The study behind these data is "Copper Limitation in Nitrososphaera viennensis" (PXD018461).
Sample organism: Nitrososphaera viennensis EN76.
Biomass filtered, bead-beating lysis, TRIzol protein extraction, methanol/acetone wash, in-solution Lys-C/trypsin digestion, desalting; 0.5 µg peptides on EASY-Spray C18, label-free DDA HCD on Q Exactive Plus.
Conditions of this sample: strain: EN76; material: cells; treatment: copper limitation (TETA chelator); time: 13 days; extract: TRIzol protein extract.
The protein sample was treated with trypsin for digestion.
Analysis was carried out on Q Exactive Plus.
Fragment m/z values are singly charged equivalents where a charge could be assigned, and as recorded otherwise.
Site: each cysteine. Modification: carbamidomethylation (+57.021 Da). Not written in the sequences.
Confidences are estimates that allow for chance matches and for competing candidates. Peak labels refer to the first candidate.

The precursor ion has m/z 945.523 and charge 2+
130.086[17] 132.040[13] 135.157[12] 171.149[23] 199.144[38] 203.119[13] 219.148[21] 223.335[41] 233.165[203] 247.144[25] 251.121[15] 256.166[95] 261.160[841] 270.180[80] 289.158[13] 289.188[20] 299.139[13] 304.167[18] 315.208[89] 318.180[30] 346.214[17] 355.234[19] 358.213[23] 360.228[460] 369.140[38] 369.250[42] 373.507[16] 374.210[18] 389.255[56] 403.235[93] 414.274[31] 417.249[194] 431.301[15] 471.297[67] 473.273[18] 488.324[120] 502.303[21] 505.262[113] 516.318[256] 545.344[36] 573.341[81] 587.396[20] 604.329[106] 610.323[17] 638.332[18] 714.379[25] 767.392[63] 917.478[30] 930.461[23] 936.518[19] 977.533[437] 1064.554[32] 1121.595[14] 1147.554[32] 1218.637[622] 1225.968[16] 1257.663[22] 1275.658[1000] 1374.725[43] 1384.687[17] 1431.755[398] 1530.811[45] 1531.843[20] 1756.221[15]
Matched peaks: y3 = 289.188; y5 = 505.262; y6 = 604.329; y7 = 767.392; y9 = 977.533; y10 = 1064.554; y12 = 1218.637; y13 = 1275.658; y13++ = 638.332; y14 = 1374.725; y15 = 1431.755; y16 = 1530.811; b2 = 261.160; b3 = 360.228; b5 = 516.318; y1-NH3 = 130.086; a2 = 233.165; a5 = 488.324; prec-H2O++ = 936.518; internal-VV-CO = 171.149; internal-VV = 199.144; internal-FV-CO = 219.148; internal-FV = 247.144; internal-VVG = 256.166; internal-FVV = 346.214; internal-VVGV = 355.234; internal-PLY = 374.210; internal-FVVG = 403.235; internal-PLYV = 473.273
Top hit: LFVVGVGPGSPLYVTDAAK
Certainty: 99%
Not ruled out: none close
Monoisotopic mass: 1889.0299 Da
Cleavages seen: 12 of 18
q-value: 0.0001
From protein: Cobalt-precorrin-6Y C(5,15)-methyltransferase (cbiE, A0A060HT52)
Position in protein: 5-23
Organism: Nitrososphaera viennensis
Observed mass: 1889.031 Da
Residues the ladder does not order: L1-F2, P8-G9, P11-L12, T15-D16, A17-K19